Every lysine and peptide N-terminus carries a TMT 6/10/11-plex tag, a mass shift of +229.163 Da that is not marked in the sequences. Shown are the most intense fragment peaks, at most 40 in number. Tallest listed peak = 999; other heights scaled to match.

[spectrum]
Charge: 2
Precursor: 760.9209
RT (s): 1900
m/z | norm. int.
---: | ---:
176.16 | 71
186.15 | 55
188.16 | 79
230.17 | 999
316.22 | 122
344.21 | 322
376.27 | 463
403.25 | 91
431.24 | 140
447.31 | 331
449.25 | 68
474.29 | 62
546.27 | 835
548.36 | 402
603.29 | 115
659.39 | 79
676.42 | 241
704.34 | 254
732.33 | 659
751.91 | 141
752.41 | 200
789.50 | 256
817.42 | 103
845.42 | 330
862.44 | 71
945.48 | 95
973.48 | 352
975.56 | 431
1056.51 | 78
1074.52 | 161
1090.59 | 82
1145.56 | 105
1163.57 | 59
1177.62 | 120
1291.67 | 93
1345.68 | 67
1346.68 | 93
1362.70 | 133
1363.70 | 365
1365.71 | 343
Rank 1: NSDGELQTAK - 0.99
Modified residues: only the fixed ones; Elemental formula: C58[13C]8H111N15[15N]2O23; Theoretical neutral mass: 1519.8248 Da; Explained intensity: 83%; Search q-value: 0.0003; Protein match: Protein borderless (bdl, Q9U4G1); Residues: 228-237
Interpreted peaks:
| m/z | ion |
|---|---|
| 230.17 | whole tag |
| 316.22 | a(1) |
| 344.21 | b(1) |
| 376.27 | y(1) |
| 403.25 | a(2) |
| 431.24 | b(2) |
| 447.31 | y(2) |
| 546.27 | b(3) |
| 548.36 | y(3) |
| 603.29 | b(4) |
| 659.39 | y(4)-NH3 |
| 676.42 | y(4) |
| 704.34 | a(5) |
| 732.33 | b(5) |
| 751.91 | parent-H2O++ |
| 752.41 | parent-NH3++ |
| 789.50 | y(5) |
| 817.42 | a(6) |
| 845.42 | b(6) |
| 945.48 | a(7) |
| 973.48 | b(7) |
| 975.56 | y(7) |
| 1056.51 | b(8)-H2O |
| 1074.52 | b(8) |
| 1090.59 | y(8) |
| 1145.56 | b(9) |
| 1177.62 | y(9) |

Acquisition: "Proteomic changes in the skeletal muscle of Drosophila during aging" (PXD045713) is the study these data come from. Organism: Drosophila melanogaster. Sample details: run type: fraction series; strain: w1118; material: thorax (skeletal muscle), male; mixed conditions: age 1 week and 8 weeks; fraction: 3. Digested with trypsin. Mass spectrometer: Orbitrap Fusion. Fragmentation method: HCD.